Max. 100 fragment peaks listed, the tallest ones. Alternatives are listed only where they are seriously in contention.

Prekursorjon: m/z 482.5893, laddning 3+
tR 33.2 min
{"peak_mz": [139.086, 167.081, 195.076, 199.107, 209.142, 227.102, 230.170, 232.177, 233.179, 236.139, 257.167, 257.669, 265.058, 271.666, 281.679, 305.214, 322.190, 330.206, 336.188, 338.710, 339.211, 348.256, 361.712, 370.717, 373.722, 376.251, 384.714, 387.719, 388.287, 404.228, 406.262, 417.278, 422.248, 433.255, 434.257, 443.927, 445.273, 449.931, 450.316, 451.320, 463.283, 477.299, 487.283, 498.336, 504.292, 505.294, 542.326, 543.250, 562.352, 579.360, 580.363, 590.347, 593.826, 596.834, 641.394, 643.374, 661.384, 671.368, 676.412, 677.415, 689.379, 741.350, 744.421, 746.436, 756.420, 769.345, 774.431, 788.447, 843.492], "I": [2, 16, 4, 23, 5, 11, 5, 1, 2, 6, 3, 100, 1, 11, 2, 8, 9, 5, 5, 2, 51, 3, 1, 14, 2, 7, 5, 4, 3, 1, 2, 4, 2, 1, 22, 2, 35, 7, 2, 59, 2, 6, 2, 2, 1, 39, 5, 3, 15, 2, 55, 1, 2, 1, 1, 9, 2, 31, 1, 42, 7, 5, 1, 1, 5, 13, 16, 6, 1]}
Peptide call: (tmtpro)-EAPS(ph)PEK(tmtpro), probability 0.60; else (tmtpro)-AS(ph)PEPEK(tmtpro), probability 0.40
The evidence is split between these peptides.
Neutral mass: 1444.746 Da
Explained peaks for the leading candidate:
* 199.107 = int(PE-CO)
* 227.102 = int(PE)
* 265.058 = int(PS(ph))
* 281.679 = y2-H2O 2+
* 305.214 = intact tag
* 330.206 = y3-H2O 2+
* 339.211 = y3 2+
* 373.722 = y4-H3PO4 2+
* 406.262 = a1
* 422.248 = y5-H3PO4 2+
* 434.257 = b1
* 449.931 = parent-H3PO4 3+
* 451.320 = y1
* 477.299 = a2
* 487.283 = b2-H2O
* 505.294 = b2
* 562.352 = y2-H2O
* 580.363 = y2
* 671.368 = b4-H3PO4
* 677.415 = y3
* 741.350 = a4
* 746.436 = y4-H3PO4
* 769.345 = b4
* 843.492 = y5-H3PO4

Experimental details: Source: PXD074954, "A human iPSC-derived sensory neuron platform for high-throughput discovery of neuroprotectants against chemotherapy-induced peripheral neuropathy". Sample source (organism): Homo sapiens. Sample details: run type: fraction series; extract: Fe-NTA phosphopeptide enrichment; fraction: 21. Digestion protease: trypsin. Mass spectrometer Orbitrap Ascend, fragmentation HCD.